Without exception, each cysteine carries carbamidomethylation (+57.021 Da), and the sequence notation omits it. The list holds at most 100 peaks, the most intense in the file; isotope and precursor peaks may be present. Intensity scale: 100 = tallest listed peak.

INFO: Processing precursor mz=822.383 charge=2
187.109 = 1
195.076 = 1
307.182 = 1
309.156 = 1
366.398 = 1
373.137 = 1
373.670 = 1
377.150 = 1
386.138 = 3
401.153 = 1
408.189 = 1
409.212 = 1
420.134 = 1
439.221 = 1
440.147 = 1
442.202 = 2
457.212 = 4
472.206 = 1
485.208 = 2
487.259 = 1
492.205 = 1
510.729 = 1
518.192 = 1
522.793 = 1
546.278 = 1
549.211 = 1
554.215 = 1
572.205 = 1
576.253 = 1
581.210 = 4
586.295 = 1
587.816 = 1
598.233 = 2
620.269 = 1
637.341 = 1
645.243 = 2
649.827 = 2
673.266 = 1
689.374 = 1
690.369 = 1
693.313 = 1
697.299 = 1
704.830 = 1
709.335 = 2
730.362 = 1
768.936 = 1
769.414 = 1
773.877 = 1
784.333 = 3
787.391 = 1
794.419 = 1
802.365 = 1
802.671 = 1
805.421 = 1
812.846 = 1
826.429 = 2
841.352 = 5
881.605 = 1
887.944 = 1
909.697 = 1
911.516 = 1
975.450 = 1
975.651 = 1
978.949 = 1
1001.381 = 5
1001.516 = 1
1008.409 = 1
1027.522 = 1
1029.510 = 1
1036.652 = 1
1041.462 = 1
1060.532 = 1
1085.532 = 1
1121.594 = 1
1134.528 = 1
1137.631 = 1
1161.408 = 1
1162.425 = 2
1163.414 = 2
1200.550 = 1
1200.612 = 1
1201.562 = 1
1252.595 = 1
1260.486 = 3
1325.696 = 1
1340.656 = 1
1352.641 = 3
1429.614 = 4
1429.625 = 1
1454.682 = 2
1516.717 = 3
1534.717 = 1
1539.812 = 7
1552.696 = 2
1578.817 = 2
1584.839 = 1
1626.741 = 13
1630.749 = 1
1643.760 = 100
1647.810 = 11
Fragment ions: 409.212 -> y3 +FSR, 546.278 -> y4 +H, 1085.532 -> y9, 1200.550 -> y10 +D, 1429.614 -> y12 +ND, 1643.760 -> precursor, 1201.562 -> y10+i
Candidates:
1) TINDDGTLHMHFSR - 60%

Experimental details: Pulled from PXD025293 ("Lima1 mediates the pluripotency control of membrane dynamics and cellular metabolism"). Source species: Mus musculus. Experimental condition: treatment: proximity-dependent biotinylation of Lima1 interactors; extract: anti-biotin antibody enrichment of biotinylated peptides. Proteins were proteolysed with trypsin. Data acquired on timsTOF Pro. These are deconvoluted peaks, so an ion of higher charge, the precursor included, can appear at its 1+ m/z.